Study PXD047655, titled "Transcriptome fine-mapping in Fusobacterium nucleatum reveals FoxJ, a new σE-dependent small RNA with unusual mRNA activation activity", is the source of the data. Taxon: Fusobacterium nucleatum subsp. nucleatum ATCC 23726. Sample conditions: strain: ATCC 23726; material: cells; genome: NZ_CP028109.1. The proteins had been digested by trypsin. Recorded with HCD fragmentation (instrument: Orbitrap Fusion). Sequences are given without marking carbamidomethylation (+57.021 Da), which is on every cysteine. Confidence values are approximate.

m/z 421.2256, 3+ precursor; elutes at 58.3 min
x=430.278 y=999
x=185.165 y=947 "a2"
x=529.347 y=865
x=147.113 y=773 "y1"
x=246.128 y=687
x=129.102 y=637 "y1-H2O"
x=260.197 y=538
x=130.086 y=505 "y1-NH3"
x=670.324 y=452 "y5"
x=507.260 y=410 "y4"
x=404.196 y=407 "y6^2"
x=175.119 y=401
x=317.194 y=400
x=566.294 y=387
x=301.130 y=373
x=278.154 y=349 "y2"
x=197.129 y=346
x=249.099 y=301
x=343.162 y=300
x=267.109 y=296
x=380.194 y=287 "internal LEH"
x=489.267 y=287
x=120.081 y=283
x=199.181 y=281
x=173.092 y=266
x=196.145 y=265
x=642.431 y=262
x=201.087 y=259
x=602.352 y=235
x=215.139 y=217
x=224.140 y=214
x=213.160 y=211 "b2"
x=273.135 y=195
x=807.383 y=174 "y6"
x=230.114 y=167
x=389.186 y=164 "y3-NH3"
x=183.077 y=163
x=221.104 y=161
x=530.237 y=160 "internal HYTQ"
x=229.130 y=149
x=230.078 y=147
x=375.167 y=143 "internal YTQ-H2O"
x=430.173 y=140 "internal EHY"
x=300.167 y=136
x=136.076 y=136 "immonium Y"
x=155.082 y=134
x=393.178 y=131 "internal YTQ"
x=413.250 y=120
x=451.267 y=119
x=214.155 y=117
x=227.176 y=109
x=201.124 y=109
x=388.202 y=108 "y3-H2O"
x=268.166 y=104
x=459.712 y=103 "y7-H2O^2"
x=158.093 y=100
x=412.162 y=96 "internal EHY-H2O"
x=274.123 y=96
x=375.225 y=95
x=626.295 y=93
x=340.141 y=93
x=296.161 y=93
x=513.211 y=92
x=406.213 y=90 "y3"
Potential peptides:
1. VILEHYTQMK | 0.99
Modified residues: none
Monoisotopic mass: 1260.6536 Da
Error: +1.0 ppm
Observed mass: 1260.655 Da
Probable second peptide in the scan: EAIVLAAR [z=2] - y1 175.12, b2 201.09, y3 317.19, y4 430.28, y5 529.35, y6 642.43